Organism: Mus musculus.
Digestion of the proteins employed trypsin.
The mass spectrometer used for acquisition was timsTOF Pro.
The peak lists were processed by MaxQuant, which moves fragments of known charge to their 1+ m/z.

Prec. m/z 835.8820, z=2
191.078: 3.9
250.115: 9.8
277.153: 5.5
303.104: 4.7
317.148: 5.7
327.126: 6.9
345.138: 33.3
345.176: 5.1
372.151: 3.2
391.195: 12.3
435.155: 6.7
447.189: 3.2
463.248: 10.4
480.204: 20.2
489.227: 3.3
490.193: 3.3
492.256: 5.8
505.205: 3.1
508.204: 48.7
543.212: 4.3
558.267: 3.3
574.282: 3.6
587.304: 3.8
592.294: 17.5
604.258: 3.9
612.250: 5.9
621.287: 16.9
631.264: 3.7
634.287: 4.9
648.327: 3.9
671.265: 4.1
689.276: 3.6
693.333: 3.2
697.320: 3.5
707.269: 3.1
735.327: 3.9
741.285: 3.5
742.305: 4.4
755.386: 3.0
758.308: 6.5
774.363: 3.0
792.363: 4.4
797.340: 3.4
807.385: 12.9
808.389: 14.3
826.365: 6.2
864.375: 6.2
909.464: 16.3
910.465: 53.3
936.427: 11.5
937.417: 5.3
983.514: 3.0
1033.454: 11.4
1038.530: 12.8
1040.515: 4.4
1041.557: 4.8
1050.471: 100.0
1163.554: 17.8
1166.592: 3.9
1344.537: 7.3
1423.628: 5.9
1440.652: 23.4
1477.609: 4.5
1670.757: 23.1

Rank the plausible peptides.
- TENYINENTETQSK [99%]

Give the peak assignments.
internal-YI = 277.153; a3 = 317.148; b3-H2O = 327.126; b3 = 345.138; y3-NH3 = 345.176; internal-NYI = 391.195; y4 = 463.248; b4-H2O = 490.193; b4 = 508.204; y5-H2O = 574.282; y5 = 592.294; b5-NH3 = 604.258; b5 = 621.287; b6 = 735.327; y7 = 807.385; b7 = 864.375; y8 = 936.427; y9 = 1050.471; y10 = 1163.554; y12-NH3 = 1423.628; y12 = 1440.652; p = 1670.757

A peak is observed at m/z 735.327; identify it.
The signal at m/z 735.327 corresponds to b6, namely the first 6 residues (TENYIN), charge 1+.

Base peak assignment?
The peak at m/z 1050.471 comes from y9, that is, the last 9 residues (NENTETQSK), charge 1+.

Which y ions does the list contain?
y4, y5, y7, y8, y9, y10 and y12.

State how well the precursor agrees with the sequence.
The expected m/z is 835.8788, making the error +3.8 ppm.